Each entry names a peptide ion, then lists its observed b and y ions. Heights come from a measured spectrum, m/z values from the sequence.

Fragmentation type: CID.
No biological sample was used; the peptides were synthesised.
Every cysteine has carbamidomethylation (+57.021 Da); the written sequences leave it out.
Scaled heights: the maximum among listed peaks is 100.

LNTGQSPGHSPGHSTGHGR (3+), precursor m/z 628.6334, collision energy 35
228.134;7.0 (b2)
232.140;0.7 (y2)
264.138;0.3 (y5(2+))
307.654;0.4 (y6(2+))
329.182;5.2 (b3)
369.199;2.4 (y3)
376.183;3.0 (y7(2+))
386.203;1.8 (b4)
404.694;1.4 (y8(2+))
426.221;2.6 (y4)
446.717;0.1 (b9(2+))
453.220;15.4 (y9(2+))
490.233;0.8 (b10(2+))
496.736;14.6 (y10(2+))
514.262;3.3 (b5)
527.268;6.2 (y5)
538.760;1.1 (b11(2+))
565.266;7.5 (y11(2+))
567.270;1.9 (b12(2+))
593.777;3.5 (y12(2+))
601.294;4.2 (b6)
614.300;14.8 (y6)
635.800;1.3 (b13(2+))
642.303;52.4 (y13(2+))
679.316;2.9 (b14(2+))
685.819;61.0 (y14(2+))
698.347;0.2 (b7)
729.840;0.6 (b15(2+))
749.848;11.9 (y15(2+))
751.359;3.0 (y7)
755.368;0.1 (b8)
758.350;0.6 (b16(2+))
778.359;66.5 (y16(2+))
808.381;1.5 (y8)
826.880;1.0 (b17(2+))
828.883;100.0 (y17(2+))
855.391;1.1 (b18(2+))
885.904;10.0 (y18(2+))
892.427;6.1 (b9)
905.434;8.2 (y9)
979.459;3.7 (b10)
992.466;3.0 (y10)
1076.512;0.1 (b11)
1129.525;0.1 (y11)
1133.533;0.7 (b12)
1186.546;0.2 (y12)
1283.599;0.1 (y13)

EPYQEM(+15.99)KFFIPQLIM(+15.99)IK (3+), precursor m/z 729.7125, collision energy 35
227.103;0.6 (b2)
260.197;0.9 (y2)
317.204;0.2 (y5(2+))
381.233;0.3 (y6(2+))
390.166;0.9 (b3)
407.232;3.7 (y3)
429.760;57.6 (y7(2+))
486.302;8.5 (y8(2+))
518.225;1.2 (b4)
520.316;7.1 (y4)
535.237;2.3 (b8(2+))
559.836;1.0 (y9(2+))
608.771;4.1 (b9(2+))
633.370;11.1 (y10(2+))
633.400;11.1 (y5)
647.267;2.4 (b5)
665.313;15.3 (b10(2+))
697.417;3.4 (y11(2+))
761.459;4.2 (y6)
770.935;1.4 (y12(2+))
794.303;6.8 (b6)
834.411;2.4 (b13(2+))
835.456;2.4 (y13(2+))
858.512;100.0 (y7)
890.953;2.2 (b14(2+))
899.486;2.5 (y14(2+))
922.398;1.4 (b7)
964.470;1.3 (b15(2+))
971.596;6.6 (y8)
981.017;1.3 (y15(2+))
1021.012;0.6 (b16(2+))
1029.544;1.4 (y16(2+))
1069.466;0.2 (b8)
1118.664;1.8 (y9)
1216.534;2.2 (b9)
1265.733;0.1 (y10)
1329.618;5.8 (b10)
1426.671;0.1 (b11)

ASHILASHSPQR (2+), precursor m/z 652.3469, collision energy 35
296.135;32.9 (b3)
297.174;2.8 (b6(2+))
303.178;1.9 (y2)
340.690;0.4 (b7(2+))
356.180;0.9 (y6(2+))
400.230;22.9 (y3)
409.219;35.4 (b4)
448.241;0.9 (y8(2+))
452.735;0.9 (b9(2+))
487.262;46.3 (y4)
501.262;0.9 (b10(2+))
504.783;4.6 (y9(2+))
522.303;31.9 (b5)
565.291;5.4 (b11(2+))
573.312;59.8 (y10(2+))
593.341;33.3 (b6)
616.828;5.5 (y11(2+))
624.321;25.3 (y5)
680.373;9.4 (b7)
711.353;51.8 (y6)
782.390;67.2 (y7)
817.432;11.8 (b8)
895.474;100.0 (y8)
904.464;21.7 (b9)
1001.516;0.2 (b10)
1008.559;28.2 (y9)
1129.575;6.7 (b11)
1145.617;1.2 (y10)

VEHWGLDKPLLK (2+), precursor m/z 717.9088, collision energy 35
229.118;1.0 (b2)
260.197;4.7 (y2)
357.231;0.8 (y6(2+))
366.177;42.6 (b3)
373.281;1.9 (y3)
419.198;0.1 (b7(2+))
442.284;0.3 (y8(2+))
470.334;38.5 (y4)
483.246;0.7 (b8(2+))
531.772;1.0 (b9(2+))
535.324;14.8 (y9(2+))
552.257;25.3 (b4)
588.314;7.3 (b10(2+))
598.429;78.8 (y5)
603.853;99.3 (y10(2+))
609.278;23.2 (b5)
644.856;20.7 (b11(2+))
713.456;0.1 (y6)
722.362;9.2 (b6)
826.540;12.6 (y7)
837.389;72.0 (b7)
883.561;100.0 (y8)
965.484;23.5 (b8)
1062.537;1.7 (b9)
1069.641;64.2 (y9)
1175.621;10.2 (b10)
1206.699;5.4 (y10)
1288.705;17.7 (b11)
1335.742;0.1 (y11)

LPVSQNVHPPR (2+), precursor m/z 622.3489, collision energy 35
175.119;1.4 (y1)
211.144;1.9 (b2)
272.172;3.2 (y2)
303.180;0.3 (y5(2+))
310.213;2.8 (b3)
360.201;0.7 (y6(2+))
369.224;99.1 (y3)
397.245;1.8 (b4)
424.230;0.9 (y7(2+))
438.240;2.8 (b8(2+))
467.746;11.4 (y8(2+))
486.767;0.6 (b9(2+))
506.283;20.7 (y4)
517.281;9.8 (y9(2+))
525.303;3.4 (b5)
535.293;0.5 (b10(2+))
565.807;50.3 (y10(2+))
605.352;22.7 (y5)
639.346;2.8 (b6)
719.395;9.0 (y6)
738.414;7.5 (b7)
847.453;17.4 (y7)
875.473;100.0 (b8)
934.485;18.2 (y8)
972.526;2.9 (b9)
1033.554;7.6 (y9)
1069.579;1.4 (b10)
1130.607;1.7 (y10)

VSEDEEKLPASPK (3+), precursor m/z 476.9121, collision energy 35
147.113;0.1 (y1)
166.102;0.1 (y3(2+))
187.108;6.5 (b2)
244.166;0.9 (y2)
250.147;7.9 (y5(2+))
306.689;1.7 (y6(2+))
316.150;0.4 (b3)
331.198;0.7 (y3)
370.737;0.9 (y7(2+))
402.235;1.6 (y4)
409.182;1.2 (b7(2+))
431.177;2.0 (b4)
435.258;9.1 (y8(2+))
465.724;7.1 (b8(2+))
499.287;21.2 (y5)
514.251;0.7 (b9(2+))
549.769;0.2 (b10(2+))
557.293;9.9 (y10(2+))
560.220;1.0 (b5)
593.285;0.7 (b11(2+))
612.372;8.6 (y6)
621.814;99.5 (y11(2+))
641.812;0.4 (b12(2+))
665.330;100.0 (y12(2+))
689.262;0.8 (b6)
740.466;0.5 (y7)
817.357;4.8 (b7)
869.509;0.4 (y8)
930.441;2.6 (b8)
998.552;0.1 (y9)
1185.563;0.1 (b11)

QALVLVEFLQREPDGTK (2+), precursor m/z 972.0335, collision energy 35
305.182;19.5 (y3)
313.187;6.8 (b3)
412.255;7.8 (b4)
420.209;5.3 (y4)
465.736;0.7 (y8(2+))
517.262;42.5 (y5)
522.278;0.2 (y9(2+))
525.340;6.3 (b5)
595.812;2.8 (y10(2+))
624.408;7.4 (b6)
646.304;14.5 (y6)
649.385;0.8 (b11(2+))
660.333;3.9 (y11(2+))
709.867;6.7 (y12(2+))
753.451;10.1 (b7)
762.433;2.4 (b13(2+))
766.409;12.5 (y13(2+))
802.405;48.9 (y7)
815.944;12.7 (y14(2+))
848.457;8.4 (b15(2+))
872.486;20.1 (y15(2+))
898.981;12.8 (b16(2+))
900.519;21.7 (b8)
908.004;27.9 (y16(2+))
930.464;51.6 (y8)
1013.603;7.6 (b9)
1043.548;28.0 (y9)
1141.662;11.6 (b10)
1190.616;60.5 (y10)
1297.763;37.0 (b11)
1319.659;73.5 (y11)
1418.727;44.4 (y12)
1426.805;100.0 (b12)
1523.858;1.7 (b13)
1531.812;31.4 (y13)
1630.880;11.9 (y14)
1638.885;82.5 (b14)
1695.906;7.0 (b15)
1743.964;2.7 (y15)
1796.954;5.9 (b16)
1815.001;3.1 (y16)

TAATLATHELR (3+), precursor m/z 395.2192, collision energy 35
173.092;16.1 (b2)
175.119;1.9 (y1)
209.126;0.3 (y3(2+))
244.129;3.2 (b3)
277.656;0.9 (y4(2+))
288.203;1.5 (y2)
328.180;1.9 (y5(2+))
345.177;1.6 (b4)
363.698;1.4 (y6(2+))
384.206;1.7 (b8(2+))
417.246;0.4 (y3)
420.240;3.3 (y7(2+))
448.727;1.1 (b9(2+))
458.261;0.2 (b5)
470.764;6.8 (y8(2+))
505.269;0.6 (b10(2+))
506.283;100.0 (y9(2+))
529.298;1.2 (b6)
541.801;7.0 (y10(2+))
554.305;1.2 (y4)
630.346;2.2 (b7)
655.352;0.2 (y5)
726.389;0.3 (y6)
839.473;0.2 (y7)

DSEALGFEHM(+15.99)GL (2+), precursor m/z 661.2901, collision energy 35
189.123;0.1 (y2)
203.066;1.4 (b2)
332.109;5.1 (b3)
336.159;3.1 (y3)
375.168;0.4 (y6(2+))
403.146;17.7 (b4)
460.221;1.7 (y8(2+))
473.218;13.2 (y4)
493.714;0.2 (b9(2+))
495.739;2.6 (y9(2+))
516.230;32.1 (b5)
560.261;11.4 (y10(2+))
567.232;3.6 (b10(2+))
573.251;11.2 (b6)
595.743;20.6 (b11(2+))
602.260;24.4 (y5)
603.777;10.4 (y11(2+))
720.320;16.6 (b7)
749.329;19.0 (y6)
806.350;100.0 (y7)
849.362;9.6 (b8)
919.434;30.1 (y8)
986.421;4.3 (b9)
990.471;12.7 (y9)
1119.514;1.2 (y10)
1133.457;1.3 (b10)
1190.478;2.2 (b11)

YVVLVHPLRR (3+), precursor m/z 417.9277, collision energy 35
166.114;0.4 (y2(2+))
175.119;3.4 (y1)
263.139;100.0 (b2)
271.182;6.4 (y4(2+))
339.712;10.4 (y5(2+))
356.213;1.1 (b6(2+))
362.207;14.9 (b3)
389.246;29.4 (y6(2+))
404.739;1.4 (b7(2+))
444.304;0.9 (y3)
445.788;56.5 (y7(2+))
461.281;1.3 (b8(2+))
475.292;5.0 (b4)
539.332;2.0 (b9(2+))
541.357;2.9 (y4)
544.856;33.2 (y9(2+))
574.360;7.5 (b5)
678.416;0.6 (y5)
711.419;1.3 (b6)

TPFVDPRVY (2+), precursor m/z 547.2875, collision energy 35
182.081;6.2 (y1)
199.108;2.5 (b2)
267.655;0.1 (y4(2+))
281.150;0.3 (y2)
325.169;0.3 (y5(2+))
346.176;7.6 (b3)
374.703;0.1 (y6(2+))
407.216;1.2 (b7(2+))
437.251;0.5 (y3)
445.245;6.9 (b4)
448.237;12.5 (y7(2+))
456.751;23.5 (b8(2+))
496.764;15.5 (y8(2+))
534.303;100.0 (y4)
560.271;57.7 (b5)
649.330;14.1 (y5)
657.324;0.1 (b6)
748.399;7.2 (y6)
813.425;0.3 (b7)
895.467;9.7 (y7)
912.494;13.4 (b8)
992.520;0.3 (y8)

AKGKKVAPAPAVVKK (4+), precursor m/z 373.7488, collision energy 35
125.430;0.2 (y3(3+))
129.084;0.8 (b3(2+))
129.090;0.8 (b4(3+))
147.113;0.4 (y1)
158.453;0.1 (y4(3+))
171.788;7.3 (b5(3+))
187.642;0.8 (y3(2+))
204.811;0.5 (b6(3+))
214.483;1.2 (y6(3+))
228.490;36.3 (b7(3+))
257.161;1.1 (b3)
257.179;1.1 (b5(2+))
260.841;3.9 (b8(3+))
270.513;19.1 (y8(3+))
275.208;1.0 (y2)
284.520;9.0 (b9(3+))
294.192;7.7 (y9(3+))
306.713;0.8 (b6(2+))
327.215;19.0 (y10(3+))
340.550;3.8 (b11(3+))
356.739;12.4 (y7(2+))
369.913;0.7 (y11(3+))
374.276;24.8 (y3)
385.256;13.1 (b4)
412.611;17.5 (y12(3+))
449.294;2.9 (b14(3+))
473.345;100.0 (y4)
474.803;91.0 (b10(2+))
513.351;19.4 (b5)
544.382;62.7 (y5)
554.366;11.9 (y11(2+))
559.856;19.9 (b12(2+))
609.390;9.7 (b13(2+))
612.419;8.8 (b6)
618.414;1.1 (y12(2+))
641.434;98.5 (y6)
646.924;1.7 (y13(2+))
673.438;0.1 (b14(2+))
683.456;17.5 (b7)
712.472;10.2 (y7)
780.509;3.9 (b8)
809.524;5.2 (y8)
851.546;5.0 (b9)
880.561;0.7 (y9)
948.599;0.1 (b10)
979.630;0.2 (y10)
1019.636;0.2 (b11)